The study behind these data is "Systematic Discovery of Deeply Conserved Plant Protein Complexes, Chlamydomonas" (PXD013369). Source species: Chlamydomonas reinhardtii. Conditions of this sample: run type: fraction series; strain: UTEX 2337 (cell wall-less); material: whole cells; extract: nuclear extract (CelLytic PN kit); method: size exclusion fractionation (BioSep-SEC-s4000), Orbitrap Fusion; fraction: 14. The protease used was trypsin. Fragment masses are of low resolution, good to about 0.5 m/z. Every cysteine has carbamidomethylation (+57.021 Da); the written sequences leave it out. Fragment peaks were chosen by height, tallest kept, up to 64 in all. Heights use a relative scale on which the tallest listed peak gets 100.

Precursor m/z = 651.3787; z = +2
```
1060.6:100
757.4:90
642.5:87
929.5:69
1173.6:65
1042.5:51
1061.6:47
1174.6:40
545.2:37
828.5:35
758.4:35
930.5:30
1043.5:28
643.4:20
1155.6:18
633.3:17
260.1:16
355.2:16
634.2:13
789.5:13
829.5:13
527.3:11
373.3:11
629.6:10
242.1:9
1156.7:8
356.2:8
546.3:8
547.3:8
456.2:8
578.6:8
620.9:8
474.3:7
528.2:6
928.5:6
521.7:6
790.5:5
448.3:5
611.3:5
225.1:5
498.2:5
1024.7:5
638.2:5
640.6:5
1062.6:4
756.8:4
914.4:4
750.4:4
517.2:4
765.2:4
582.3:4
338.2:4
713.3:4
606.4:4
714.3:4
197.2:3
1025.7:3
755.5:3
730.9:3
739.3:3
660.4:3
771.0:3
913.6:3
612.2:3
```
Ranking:
  KLMTAPLSAELK (0.99)
PTMs: none | Formula: C58H104N14O17S | Calculated mass: 1300.7425 Da | Mass error: +0.3 ppm | Matched intensity: 78% | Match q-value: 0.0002 | Species: Chlamydomonas reinhardtii | Order not fixed by the main ion series: S8-A9
Peak assignments: 1060.6: y_10, 757.4: y_7, 642.5: parent-H2O++, 929.5: y_9, 1173.6: y_11, 1042.5: b_10, 1061.6: y_10 13C, 1174.6: y_11 13C, 545.2: b_5, 828.5: y_8, 758.4: y_7 13C, 930.5: y_9 13C, 1155.6: b_11, 260.1: y_2, 355.2: b_3-H2O, 829.5: y_8 13C, 527.3: b_5-H2O, 373.3: b_3, 242.1: b_2, 1156.7: b_11 13C, 546.3: b_5 13C, 456.2: b_4-H2O, 474.3: b_4, 225.1: b_2-NH3, 1024.7: b_10-H2O, 517.2: a_5, 1025.7: b_10-H2O 13C, 755.5: b_7, 739.3: y_7-H2O, 660.4: y_6, 913.6: b_9